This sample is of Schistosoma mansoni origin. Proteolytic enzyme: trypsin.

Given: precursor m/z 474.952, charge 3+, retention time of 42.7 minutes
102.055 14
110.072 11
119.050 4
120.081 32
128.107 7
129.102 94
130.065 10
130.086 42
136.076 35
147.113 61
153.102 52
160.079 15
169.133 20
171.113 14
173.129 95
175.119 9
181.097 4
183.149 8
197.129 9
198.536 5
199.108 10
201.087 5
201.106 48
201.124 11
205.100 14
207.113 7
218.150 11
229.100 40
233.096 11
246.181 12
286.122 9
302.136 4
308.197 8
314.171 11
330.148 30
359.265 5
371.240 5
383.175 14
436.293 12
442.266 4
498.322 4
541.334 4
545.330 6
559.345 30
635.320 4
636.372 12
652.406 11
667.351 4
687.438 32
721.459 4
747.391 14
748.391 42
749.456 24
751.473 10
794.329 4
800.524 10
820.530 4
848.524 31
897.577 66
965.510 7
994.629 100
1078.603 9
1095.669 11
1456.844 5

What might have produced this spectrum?
1. VPMTPPLKAEIVK [99%]

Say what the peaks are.
  102.055 immonium E
  129.102 y1-H2O
  130.086 y1-NH3
  147.113 y1
  169.133 a2
  197.129 b2
  246.181 y2
  308.197 internal PPL
  314.171 internal AEI
  330.148 internal PMT
  359.265 y3
  436.293 internal PPLK
  442.266 internal LKAE
  541.334 y5-H2O
  559.345 y5
  636.372 internal PPLKAE
  652.406 internal PLKAEI
  687.438 y6
  800.524 y7
  897.577 y8
  994.629 y9
  1095.669 y10